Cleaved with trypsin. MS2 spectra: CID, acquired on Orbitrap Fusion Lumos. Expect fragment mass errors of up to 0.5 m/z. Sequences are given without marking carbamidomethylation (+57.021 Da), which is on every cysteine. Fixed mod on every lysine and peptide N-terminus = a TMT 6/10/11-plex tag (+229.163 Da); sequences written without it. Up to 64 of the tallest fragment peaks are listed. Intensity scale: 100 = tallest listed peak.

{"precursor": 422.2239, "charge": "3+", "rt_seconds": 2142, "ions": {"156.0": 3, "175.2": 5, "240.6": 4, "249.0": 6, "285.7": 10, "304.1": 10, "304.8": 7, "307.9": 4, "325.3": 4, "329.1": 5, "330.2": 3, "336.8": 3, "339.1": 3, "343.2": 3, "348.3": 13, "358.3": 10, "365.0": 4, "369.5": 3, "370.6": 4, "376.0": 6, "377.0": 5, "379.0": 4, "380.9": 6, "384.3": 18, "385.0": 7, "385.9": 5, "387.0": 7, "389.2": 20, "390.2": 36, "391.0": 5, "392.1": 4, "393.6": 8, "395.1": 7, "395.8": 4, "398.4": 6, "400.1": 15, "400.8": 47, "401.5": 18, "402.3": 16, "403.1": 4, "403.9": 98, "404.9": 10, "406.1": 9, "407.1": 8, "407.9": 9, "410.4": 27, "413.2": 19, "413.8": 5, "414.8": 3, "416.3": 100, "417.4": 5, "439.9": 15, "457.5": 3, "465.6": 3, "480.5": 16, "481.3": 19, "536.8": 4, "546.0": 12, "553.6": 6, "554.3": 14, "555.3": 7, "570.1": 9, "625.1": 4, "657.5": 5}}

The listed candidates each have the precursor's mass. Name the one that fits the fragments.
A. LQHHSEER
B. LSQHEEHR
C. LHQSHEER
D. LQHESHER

Result: C, LHQSHEER. b and y ions matched to peaks: 9 for A, 7 for B, 15 for C and 10 for D.

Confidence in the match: good, 90%
Interpreted peaks: 416.3 p-H2O(3+), 481.3 b6(2+), 480.5 b2, 348.3 b4(2+), 546.0 b7(2+), 285.7 y4(2+), 304.1 y2, 570.1 y4, 393.6 y6(2+), 175.2 y1, 343.2 b1